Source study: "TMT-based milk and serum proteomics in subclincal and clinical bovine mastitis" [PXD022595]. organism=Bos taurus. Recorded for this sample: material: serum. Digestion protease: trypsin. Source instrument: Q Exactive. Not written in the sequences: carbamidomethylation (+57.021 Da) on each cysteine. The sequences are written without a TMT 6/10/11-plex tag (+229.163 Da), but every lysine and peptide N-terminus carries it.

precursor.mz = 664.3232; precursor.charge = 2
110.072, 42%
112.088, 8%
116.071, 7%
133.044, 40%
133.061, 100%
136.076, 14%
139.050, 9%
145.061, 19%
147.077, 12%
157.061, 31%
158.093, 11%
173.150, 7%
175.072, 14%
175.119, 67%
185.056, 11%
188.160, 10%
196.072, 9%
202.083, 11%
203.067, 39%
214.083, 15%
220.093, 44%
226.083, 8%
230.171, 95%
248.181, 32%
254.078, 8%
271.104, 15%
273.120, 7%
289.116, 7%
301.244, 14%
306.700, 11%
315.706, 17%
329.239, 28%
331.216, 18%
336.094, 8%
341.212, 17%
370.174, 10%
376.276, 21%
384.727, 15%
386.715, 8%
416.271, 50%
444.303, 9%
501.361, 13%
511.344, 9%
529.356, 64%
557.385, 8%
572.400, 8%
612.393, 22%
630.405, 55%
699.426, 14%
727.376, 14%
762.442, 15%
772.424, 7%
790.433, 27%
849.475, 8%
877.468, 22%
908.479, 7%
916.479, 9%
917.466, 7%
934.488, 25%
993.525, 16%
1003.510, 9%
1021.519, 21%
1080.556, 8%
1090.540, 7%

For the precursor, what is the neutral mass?
Computed: 1326.632 Da. Method: (m/z − 1.00728) × 2.

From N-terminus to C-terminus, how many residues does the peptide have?
11 residues long.

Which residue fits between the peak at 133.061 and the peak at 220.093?
That is a gap of 87.032, so it matches serine (S) (residue mass 87.032).

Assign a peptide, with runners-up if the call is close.
VSITCSGSSSN, confident

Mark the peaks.
133.044 C(cam) immonium | 133.061 y1 | 145.061 internal-SG | 147.077 internal-SS-CO | 157.061 internal-SS-H2O | 175.072 internal-SS | 202.083 y2-H2O | 203.067 y2-NH3 | 220.093 y2 | 230.171 intact tag | 289.116 y3-H2O | 301.244 a1 | 329.239 b1 | 416.271 b2 | 501.361 a3 | 511.344 b3-H2O | 529.356 b3 | 612.393 b4-H2O | 630.405 b4 | 762.442 a5 | 772.424 b5-H2O | 790.433 b5 | 849.475 a6 | 877.468 b6 | 916.479 b7-H2O | 934.488 b7 | 993.525 a8 | 1003.510 b8-H2O | 1021.519 b8 | 1090.540 b9-H2O

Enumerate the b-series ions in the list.
b1, b2, b3, b4, b5, b6, b7 and b8.

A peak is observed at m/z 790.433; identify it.
The identity of the m/z 790.433 peak is b5: the first 5 residues (VSITC), charge 1+.

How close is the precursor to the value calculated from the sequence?
The m/z calculates to 664.3217, so the error is +2.3 ppm.

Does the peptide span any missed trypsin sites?
Missed cleavages: none.